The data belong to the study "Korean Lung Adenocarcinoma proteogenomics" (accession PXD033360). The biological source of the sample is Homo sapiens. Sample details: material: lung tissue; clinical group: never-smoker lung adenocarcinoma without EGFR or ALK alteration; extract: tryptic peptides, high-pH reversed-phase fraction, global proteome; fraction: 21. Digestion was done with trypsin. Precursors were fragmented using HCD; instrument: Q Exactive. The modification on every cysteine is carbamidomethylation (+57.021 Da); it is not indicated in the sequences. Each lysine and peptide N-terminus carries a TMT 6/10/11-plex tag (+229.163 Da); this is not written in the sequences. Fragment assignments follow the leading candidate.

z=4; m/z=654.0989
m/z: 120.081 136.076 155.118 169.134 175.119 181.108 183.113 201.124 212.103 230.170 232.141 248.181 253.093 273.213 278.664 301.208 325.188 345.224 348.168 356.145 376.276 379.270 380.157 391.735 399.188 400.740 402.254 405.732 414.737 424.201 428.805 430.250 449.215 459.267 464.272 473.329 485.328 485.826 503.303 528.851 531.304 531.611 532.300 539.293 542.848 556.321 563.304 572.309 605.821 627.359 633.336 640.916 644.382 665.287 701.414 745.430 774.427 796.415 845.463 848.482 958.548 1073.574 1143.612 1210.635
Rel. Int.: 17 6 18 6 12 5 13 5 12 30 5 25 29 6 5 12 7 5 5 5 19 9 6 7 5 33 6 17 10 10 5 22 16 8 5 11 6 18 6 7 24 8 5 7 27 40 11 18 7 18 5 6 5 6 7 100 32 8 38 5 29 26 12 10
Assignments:
y1 +R	175.119
y2 +G	232.141
y3 +L	345.224
y4 +N	459.267
y5 +P	556.321
y5^2+	278.664
y6 +A	627.359
y7 +F	774.427
y8 +A	845.463
y9 +I	958.548
y10 +D	1073.574
y11 +H	1210.635
y11^2+	605.821
b1 +A	301.208
b2 +E	430.250
b3 +T	531.304
b4 +L	644.382
y5-NH3	539.293
b9-CH4SO	1143.612
a1	273.213
a2	402.254
a3	503.303
int. PNL	325.188
int. DPVH	449.215
int. PVHDIA	633.336
imm. F	120.081
whole tag	230.170
Top hit: AETLM[+15.9949]TVTDPVHDIAFAPNLGR, probability 90%
Modifications: oxidation on M5
Formula: C112[13C]4H186N29[15N]O36S
Monoisotopic mass: 2612.3471 Da
Cleavages seen: 15 of 21
Protein's organism: Homo sapiens
Order not fixed by the main ion series: M5-V11